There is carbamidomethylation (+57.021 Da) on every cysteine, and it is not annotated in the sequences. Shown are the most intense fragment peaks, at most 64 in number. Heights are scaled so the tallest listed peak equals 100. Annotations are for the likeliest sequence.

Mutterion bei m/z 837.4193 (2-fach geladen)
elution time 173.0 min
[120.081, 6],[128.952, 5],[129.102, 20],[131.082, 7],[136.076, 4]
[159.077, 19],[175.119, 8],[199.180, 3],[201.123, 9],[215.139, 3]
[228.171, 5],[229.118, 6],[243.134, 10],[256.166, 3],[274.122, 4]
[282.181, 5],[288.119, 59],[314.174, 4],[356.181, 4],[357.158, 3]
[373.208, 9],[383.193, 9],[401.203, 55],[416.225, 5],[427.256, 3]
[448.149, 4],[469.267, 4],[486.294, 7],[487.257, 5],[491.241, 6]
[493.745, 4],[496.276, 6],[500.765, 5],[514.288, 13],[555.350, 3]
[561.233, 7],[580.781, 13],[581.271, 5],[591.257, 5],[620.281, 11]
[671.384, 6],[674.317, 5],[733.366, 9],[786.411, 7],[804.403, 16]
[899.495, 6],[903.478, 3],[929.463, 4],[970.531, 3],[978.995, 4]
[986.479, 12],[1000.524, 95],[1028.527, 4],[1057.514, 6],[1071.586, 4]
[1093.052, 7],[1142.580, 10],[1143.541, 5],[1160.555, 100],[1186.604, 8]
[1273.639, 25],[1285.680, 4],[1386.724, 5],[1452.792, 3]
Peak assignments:
* 175.119 = y1+ +R
* 491.241 = y4+ +QGM
* 620.281 = y5+ +E
* 733.366 = y6+ +I
* 804.403 = y7+ +A
* 903.478 = y8+ +V
* 1000.524 = y9+ +P
* 500.765 = y9++
* 1160.555 = y10+ +C
* 580.781 = y10++
* 1273.639 = y11+ +I
* 1386.724 = y12+ +L
* 159.077 = b2+ +SA
* 288.119 = b3+ +E
* 401.203 = b4+ +L
* 514.288 = b5+ +I
* 674.317 = b6+ +C
* 383.193 = b4-H2O+
* 496.276 = b5-H2O+
* 131.082 = a2+
* 373.208 = a4+
* 486.294 = a5+
* 215.139 = int(EL-CO)
* 243.134 = int(EL)
* 274.122 = int(IC)
* 357.158 = int(CPV)
* 427.256 = int(AELI)
Peptide candidates:
1) SAELICPVAIEQGMR [firm, 99%]
Modifications: only the fixed ones
Calculated mass: 1672.8277 Da
Share of listed intensity explained: 71%
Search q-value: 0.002
Measured neutral mass: 1672.824 Da
Peptide ends: one end was not made by the enzyme
Stretches of unproven order: S1-A2, Q12-M14

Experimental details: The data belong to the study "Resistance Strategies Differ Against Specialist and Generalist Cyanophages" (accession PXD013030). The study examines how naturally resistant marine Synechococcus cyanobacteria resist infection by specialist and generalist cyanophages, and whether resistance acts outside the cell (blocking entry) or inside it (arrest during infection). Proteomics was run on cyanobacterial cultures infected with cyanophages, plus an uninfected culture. Experimental condition: organism: Synechococcus; treatment: cyanophage infection. Protease: trypsin. Peptides were fragmented with HCD and the spectra were recorded on Q Exactive.